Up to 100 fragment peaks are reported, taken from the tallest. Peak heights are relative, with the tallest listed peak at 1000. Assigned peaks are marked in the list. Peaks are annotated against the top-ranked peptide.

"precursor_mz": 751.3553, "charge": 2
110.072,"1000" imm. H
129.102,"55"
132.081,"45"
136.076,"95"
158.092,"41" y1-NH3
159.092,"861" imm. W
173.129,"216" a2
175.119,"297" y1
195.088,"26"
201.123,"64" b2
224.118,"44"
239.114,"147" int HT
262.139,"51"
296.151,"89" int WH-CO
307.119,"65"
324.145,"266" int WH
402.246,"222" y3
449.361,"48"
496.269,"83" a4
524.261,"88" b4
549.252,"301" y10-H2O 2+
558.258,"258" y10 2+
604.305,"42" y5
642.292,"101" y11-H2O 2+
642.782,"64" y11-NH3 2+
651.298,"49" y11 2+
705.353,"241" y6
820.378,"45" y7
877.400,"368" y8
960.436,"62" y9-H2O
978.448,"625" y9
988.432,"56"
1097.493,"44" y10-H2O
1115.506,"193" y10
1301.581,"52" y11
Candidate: SLWHTGDTSDQVR
Conf.: 99%
PTMs: none
Molecular formula: C63H96N20O23
Theoretical neutral mass: 1500.6957 Da
Explained intensity: 92%
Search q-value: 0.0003
From protein: Thrombospondin-4 (THBS4, F7E0P3)
Protein's organism: Equus caballus
Observed mass: 1500.696 Da

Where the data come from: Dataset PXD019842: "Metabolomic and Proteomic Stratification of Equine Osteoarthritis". organism=Equus caballus. Recorded for this sample: material: synovial fluid; extract: ProteoMiner depleted. Enzyme: trypsin. The measurements were made on Q Exactive.